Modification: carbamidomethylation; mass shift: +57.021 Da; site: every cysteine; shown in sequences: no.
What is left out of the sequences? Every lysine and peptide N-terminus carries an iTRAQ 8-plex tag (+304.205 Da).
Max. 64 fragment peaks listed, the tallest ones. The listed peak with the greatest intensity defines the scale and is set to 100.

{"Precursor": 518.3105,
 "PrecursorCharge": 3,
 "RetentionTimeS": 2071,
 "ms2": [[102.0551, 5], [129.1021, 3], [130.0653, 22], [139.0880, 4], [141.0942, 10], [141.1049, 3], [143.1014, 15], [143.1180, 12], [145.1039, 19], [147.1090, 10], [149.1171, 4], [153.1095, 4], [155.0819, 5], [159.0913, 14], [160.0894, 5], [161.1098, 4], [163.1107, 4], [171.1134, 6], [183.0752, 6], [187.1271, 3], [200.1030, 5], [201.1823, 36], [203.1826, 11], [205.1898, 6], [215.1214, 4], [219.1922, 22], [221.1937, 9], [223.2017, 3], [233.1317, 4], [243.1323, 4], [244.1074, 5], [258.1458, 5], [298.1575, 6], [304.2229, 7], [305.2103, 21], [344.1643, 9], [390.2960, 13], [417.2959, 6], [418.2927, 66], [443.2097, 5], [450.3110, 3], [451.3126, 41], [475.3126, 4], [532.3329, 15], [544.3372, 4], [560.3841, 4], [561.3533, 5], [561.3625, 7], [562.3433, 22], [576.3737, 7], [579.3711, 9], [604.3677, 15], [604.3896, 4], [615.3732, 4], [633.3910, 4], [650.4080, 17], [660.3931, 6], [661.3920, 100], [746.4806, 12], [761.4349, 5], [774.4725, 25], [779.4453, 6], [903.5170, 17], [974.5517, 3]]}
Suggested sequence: LWGLEAQK
Probability correct: 99%
Modifications: only the fixed ones; Theoretical neutral mass: 1551.9234 Da; Precursor mass error: -8.9 ppm; Bonds covered: 7 of 7; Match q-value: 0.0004; From protein: SUMO-activating enzyme subunit 1 (Sae1, Q9R1T2); Location: 29-36; Protein's organism: Mus musculus; Stretches of unproven order: none
Annotation:
- 451.3126: y1
- 579.3711: y2
- 650.4080: y3
- 779.4453: y4
- 418.2927: b1
- 604.3677: b2
- 661.3920: b3
- 774.4725: b4
- 903.5170: b5
- 974.5517: b6
- 561.3625: y2-H2O
- 562.3433: y2-NH3
- 761.4349: y4-H2O
- 390.2960: a1
- 576.3737: a2
- 633.3910: a3
- 746.4806: a4
- 200.1030: internal-AQ
- 243.1323: internal-LE
- 244.1074: internal-WG
- 102.0551: immonium E
- 159.0913: immonium W
- 305.2103: tag ion

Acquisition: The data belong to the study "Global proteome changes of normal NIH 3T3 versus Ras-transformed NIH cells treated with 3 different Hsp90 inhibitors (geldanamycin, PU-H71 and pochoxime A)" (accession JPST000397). Sample origin: Mus musculus. The sample: material: cultured fibroblast cells; time: 24 h treatment; medium: DMEM with 10% fetal bovine serum; mixed in run: normal NIH-3T3 and Ras-transformed NIH-3T3 cells treated with vehicle (DMSO), geldanamycin, PU-H71 or pochoxime A. Digested with trypsin. For these measurements the instrument was TripleTOF 5600.